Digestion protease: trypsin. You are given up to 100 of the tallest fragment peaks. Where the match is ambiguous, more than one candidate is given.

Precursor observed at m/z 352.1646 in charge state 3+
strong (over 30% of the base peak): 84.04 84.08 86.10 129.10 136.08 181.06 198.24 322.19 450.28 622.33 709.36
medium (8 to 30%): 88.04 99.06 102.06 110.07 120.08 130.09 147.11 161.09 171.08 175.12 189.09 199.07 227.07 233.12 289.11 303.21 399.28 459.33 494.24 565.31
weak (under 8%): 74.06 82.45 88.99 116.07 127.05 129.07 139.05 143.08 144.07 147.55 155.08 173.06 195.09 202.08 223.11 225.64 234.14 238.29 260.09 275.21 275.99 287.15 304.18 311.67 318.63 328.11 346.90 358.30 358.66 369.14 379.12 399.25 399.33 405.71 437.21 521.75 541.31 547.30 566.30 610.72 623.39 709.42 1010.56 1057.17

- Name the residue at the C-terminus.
  Lysine (K)

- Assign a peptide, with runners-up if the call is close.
  EDTSGDFRK - 0.99

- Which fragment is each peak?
  84.04 = imm. E-H2O, 450.28 = y3+, 622.33 = y5+, 84.08 = imm. K-NH3, 709.36 = y6+, 129.10 = y1-H2O+, 88.04 = imm. D, 565.31 = y4+, 227.07 = b2-H2O+, 102.06 = a1+, 120.08 = imm. F, 147.11 = y1+, 130.09 = y1-NH3+, 303.21 = y2+, 225.64 = y3++, 74.06 = y1++, 547.30 = y4-H2O+, 405.71 = y7++, 328.11 = b3-H2O+, 311.67 = y5++, 260.09 = SGD internal

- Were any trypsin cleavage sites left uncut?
  Cleavage was missed after R8, for a total of 1.

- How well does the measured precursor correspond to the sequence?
  The calculated m/z equals 352.1648; accordingly, the error equals -0.7 ppm.